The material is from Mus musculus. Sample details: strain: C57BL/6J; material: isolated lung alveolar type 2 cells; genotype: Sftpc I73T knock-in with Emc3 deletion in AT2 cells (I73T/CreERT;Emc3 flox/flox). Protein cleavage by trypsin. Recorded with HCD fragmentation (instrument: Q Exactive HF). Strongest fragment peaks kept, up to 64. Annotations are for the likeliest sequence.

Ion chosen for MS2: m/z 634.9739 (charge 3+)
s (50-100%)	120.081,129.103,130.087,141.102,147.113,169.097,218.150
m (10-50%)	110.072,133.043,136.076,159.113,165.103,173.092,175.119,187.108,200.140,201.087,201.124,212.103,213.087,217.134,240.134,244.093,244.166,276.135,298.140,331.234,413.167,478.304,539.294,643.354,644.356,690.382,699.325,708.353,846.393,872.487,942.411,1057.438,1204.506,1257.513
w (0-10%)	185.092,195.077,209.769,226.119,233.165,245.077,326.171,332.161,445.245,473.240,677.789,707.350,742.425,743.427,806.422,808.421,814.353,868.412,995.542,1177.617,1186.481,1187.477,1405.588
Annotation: 147.113 (y1) | 218.150 (y2) | 331.234 (y3) | 478.304 (y4) | 690.382 (y6) | 169.097 (b2) | 240.134 (b3) | 129.103 (y1-H2O) | 130.087 (y1-NH3) | 200.140 (y2-H2O) | 201.124 (y2-NH3) | 141.102 (a2) | 173.092 (int. AE-CO) | 185.092 (int. PD-CO) | 201.087 (int. AE) | 213.087 (int. PD) | 244.093 (int. DQ) | 245.077 (int. ED) | 298.140 (int. PAE) | 326.171 (int. LPD) | 413.167 (int. PAED) | 473.240 (int. LPDF) | 120.081 (F immonium) | 133.043 (C(cam) immonium)
Match: APAEDQDC(cam)GRLPDFIAK
Est. probability: 90%
PTMs: carbamidomethylation on C8; Chemical formula: C81H127N23O28S; Error: +3.0 ppm; Explained intensity: 61%; Protein: Sortilin (Sort1, Q6PHU5); Organism: Mus musculus; Precursor neutral mass: 1901.900 Da; Peptide ends: one end was not made by the enzyme